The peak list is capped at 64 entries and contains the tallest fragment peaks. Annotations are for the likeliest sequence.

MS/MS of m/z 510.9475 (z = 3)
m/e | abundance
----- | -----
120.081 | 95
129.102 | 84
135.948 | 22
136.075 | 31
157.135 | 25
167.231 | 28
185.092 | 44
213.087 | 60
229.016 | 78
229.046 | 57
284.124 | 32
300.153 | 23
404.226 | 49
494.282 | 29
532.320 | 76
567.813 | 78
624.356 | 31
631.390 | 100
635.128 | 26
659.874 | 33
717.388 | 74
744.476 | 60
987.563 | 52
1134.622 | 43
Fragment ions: y4+ 404.226, y5+ +K 532.320, y6+ +V 631.390, y7+ +L 744.476, y9+ +NE 987.563, y9++ 494.282, y10+ +F 1134.622, y10++ 567.813, y11++ +L 624.356, y12++ +A 659.874, y13++ +D 717.388, b2+ +PD 213.087, b3+ +A 284.124, a2+ 185.092, internal DAL 300.153, immonium F 120.081
Rank 1: PDALFNELVKSRAA (prob. 0.99)
Modified residues: none; Monoisotopic mass: 1529.8202 Da; Mass error: +0.3 ppm; Organism: Homo sapiens; Specificity: one end was not made by the enzyme; Stretches of unproven order: N6-E7, S11-A14

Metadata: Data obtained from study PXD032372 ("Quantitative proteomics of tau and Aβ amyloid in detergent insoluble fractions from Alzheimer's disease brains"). This sample is of Homo sapiens origin. Sample conditions: material: frontal cortex; clinical group: Alzheimer's disease. The protease here was Lys-N. Fragmentation: HCD; instrument: Orbitrap Eclipse.